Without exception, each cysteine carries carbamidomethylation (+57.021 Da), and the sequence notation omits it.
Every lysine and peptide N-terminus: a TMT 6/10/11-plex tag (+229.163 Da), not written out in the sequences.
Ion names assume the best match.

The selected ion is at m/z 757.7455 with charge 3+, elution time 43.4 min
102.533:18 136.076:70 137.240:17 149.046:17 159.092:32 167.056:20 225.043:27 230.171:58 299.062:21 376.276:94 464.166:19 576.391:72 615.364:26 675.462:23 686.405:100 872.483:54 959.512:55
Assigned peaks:
y1 +K: 376.276
y3 +TV: 576.391
y4 +V: 675.462
b5: 615.364
b6 +A: 686.405
b7 +W: 872.483
b8 +S: 959.512
Y immonium: 136.076
W immonium: 159.092
tag ion: 230.171
Ranked matches: {"TVAGGAWSYNTTSAVTVK": "highly likely"}
Molecular formula: C96[13C]8H165N23[15N]2O31 | Mass error: -7.3 ppm | Matched intensity: 81% | Species: Danio rerio | Observed mass: 2270.215 Da

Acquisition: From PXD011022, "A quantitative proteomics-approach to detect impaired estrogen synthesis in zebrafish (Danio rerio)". Organism: Danio rerio. Experimental condition: material: liver; time: 21 days exposure. Digestion protease: trypsin. Acquired on Q Exactive.